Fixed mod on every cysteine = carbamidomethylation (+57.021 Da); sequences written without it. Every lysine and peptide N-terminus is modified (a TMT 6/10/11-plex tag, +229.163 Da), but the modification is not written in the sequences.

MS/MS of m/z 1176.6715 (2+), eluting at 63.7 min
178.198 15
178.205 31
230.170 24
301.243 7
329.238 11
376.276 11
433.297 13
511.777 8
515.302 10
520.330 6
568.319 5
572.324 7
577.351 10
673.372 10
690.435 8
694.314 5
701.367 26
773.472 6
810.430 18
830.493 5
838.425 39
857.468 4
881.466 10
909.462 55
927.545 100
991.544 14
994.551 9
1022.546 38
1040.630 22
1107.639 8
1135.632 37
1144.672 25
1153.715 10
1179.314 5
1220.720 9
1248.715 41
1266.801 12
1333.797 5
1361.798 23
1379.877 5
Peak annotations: y1 +K = 376.276; y2 +G = 433.297; y3 +S = 520.330; y4 +G = 577.351; y5 +L = 690.435; y8 +PGM(+15.99) = 991.544; b1 +V = 329.238; b3 +GE = 515.302; b4 +G = 572.324; b5 +E = 701.367; b6 +H = 838.425; b7 +A = 909.462; b8 +I = 1022.546; b9 +L = 1135.632; b9++ = 568.319; b10 +L = 1248.715; b11 +L = 1361.798; y6-CH4SO = 773.472; y7-CH4SO = 830.493; y8-CH4SO = 927.545; y9-CH4SO = 1040.630; y10-CH4SO = 1153.715; y11-CH4SO = 1266.801; y12-CH4SO = 1379.877; a1 = 301.243; a5 = 673.372; a6 = 810.430; a7 = 881.466; a8 = 994.551; a9 = 1107.639; a10 = 1220.720; a11 = 1333.797; prec-CH4SO++ = 1144.672; whole tag = 230.170
Assignment: VGEGEHAILLLPGM(+15.99)LGSGK - 99%
Mods: oxidation on M14 | Formula: C99[13C]8H180N24[15N]2O30S | Monoisotopic mass: 2351.3288 Da | Protein match: Serine hydrolase BPHL (Bphl, Q8R164) | Species: Mus musculus | Observed mass: 2351.328 Da | Stretches of unproven order: G2-E3, P12-M14

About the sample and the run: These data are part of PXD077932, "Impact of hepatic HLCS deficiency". Sample origin: Mus musculus. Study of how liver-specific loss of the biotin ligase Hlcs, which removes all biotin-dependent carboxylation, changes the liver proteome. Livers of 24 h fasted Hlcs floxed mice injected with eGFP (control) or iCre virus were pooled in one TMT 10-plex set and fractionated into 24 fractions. Experimental condition: run type: fraction series; material: liver; genotype: Hlcs floxed; time: 24 h fasted; tmt mix: eGFP-injected control and iCre-injected Hlcs liver knockout; fraction: 9. The peptides come from proteins digested with trypsin. Mass spectrometer: Orbitrap Fusion Lumos. Fragmentation method: HCD.